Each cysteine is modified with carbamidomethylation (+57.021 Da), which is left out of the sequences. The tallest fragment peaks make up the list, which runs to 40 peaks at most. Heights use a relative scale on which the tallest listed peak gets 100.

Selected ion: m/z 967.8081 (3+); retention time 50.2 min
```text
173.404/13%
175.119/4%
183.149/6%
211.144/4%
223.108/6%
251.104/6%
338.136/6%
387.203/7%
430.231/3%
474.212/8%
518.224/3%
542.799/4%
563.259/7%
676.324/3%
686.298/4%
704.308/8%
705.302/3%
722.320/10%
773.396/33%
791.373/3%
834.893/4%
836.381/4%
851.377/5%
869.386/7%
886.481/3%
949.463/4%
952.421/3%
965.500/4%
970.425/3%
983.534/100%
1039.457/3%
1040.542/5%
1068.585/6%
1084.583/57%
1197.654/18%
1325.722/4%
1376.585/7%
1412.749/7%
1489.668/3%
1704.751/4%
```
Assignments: 175.119 is y1, 183.149 is int PL-CO, 211.144 is int PL, 223.108 is a2, 251.104 is b2, 338.136 is b3, 387.203 is y6(2+), 430.231 is int SQIT, 474.212 is y3-H2O, 518.224 is b5-H2O, 542.799 is y9(2+), 563.259 is y4, 704.308 is b6-H2O, 722.320 is b6, 773.396 is y6, 851.377 is b7-H2O, 869.386 is b7, 886.481 is y7, 952.421 is b8-H2O, 970.425 is b8, 983.534 is y8, 1084.583 is y9, 1197.654 is y10, 1325.722 is y11, 1376.585 is b11, 1412.749 is y12, 1489.668 is b12, 1704.751 is b14
Top candidate: SYSPTWFTYNELSQITPLPIAW(ox)DR
Confidence in the match: likely, 70%
Also possible: something unlisted (long shot, 30%)
Neutral mass: 2900.402 Da

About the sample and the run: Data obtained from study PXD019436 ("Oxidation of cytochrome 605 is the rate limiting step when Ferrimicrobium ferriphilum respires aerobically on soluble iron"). Species of origin: Ferrimicrobium acidiphilum DSM 19497. Recorded for this sample: strain: DSM 19497; material: cells. Digestion was done with trypsin. Fragmentation: HCD; instrument: Orbitrap Fusion.